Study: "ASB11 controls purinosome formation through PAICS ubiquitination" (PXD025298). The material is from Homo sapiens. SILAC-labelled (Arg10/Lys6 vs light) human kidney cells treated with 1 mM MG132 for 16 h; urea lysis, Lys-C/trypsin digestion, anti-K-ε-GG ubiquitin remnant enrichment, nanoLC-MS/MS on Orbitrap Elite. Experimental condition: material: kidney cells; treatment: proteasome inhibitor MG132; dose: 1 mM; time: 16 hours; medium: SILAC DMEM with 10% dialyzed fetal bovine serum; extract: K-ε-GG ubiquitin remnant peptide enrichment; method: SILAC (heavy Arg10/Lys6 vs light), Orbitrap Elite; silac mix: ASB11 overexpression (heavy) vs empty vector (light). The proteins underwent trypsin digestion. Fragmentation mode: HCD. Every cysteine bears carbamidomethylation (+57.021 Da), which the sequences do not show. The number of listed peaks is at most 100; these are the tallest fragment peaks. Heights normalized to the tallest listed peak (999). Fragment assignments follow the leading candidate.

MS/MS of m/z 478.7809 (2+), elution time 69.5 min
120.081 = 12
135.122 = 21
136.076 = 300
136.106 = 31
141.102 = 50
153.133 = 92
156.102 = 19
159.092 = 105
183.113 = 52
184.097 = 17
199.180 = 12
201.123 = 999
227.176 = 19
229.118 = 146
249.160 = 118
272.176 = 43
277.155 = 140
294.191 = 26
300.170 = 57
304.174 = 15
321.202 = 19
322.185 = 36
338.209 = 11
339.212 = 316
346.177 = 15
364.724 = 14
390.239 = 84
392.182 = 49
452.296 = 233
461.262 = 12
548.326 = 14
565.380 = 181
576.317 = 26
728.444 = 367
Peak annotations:
- y1-18, 135.122
- imm Y, 136.076
- y1-17, 136.106
- y1, 153.133
- imm W, 159.092
- internal-IL-28, 199.180
- a2, 201.123
- internal-IL, 227.176
- b2, 229.118
- internal-LY-28, 249.160
- internal-LW-28, 272.176
- internal-LY, 277.155
- internal-LW, 300.170
- y2-18, 321.202
- y2-17, 322.185
- y2, 339.212
- y5^2, 364.724
- internal-LYI, 390.239
- b3, 392.182
- y3, 452.296
- y4, 565.380
- internal-YILW, 576.317
- y5, 728.444
Candidates, best first:
1) DLYILWK(+6.02) (firm, 99%)
Modifications: a heavy SILAC label on K7
Calculated monoisotopic mass: 955.5474 Da
Share of listed intensity explained: 93%
Bond coverage: 5 of 6
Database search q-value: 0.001
From protein: Dipeptidyl peptidase 3 (DPP3, Q9NY33)
Residues: 433-439
Protein's organism: Homo sapiens
Neutral mass: 955.547 Da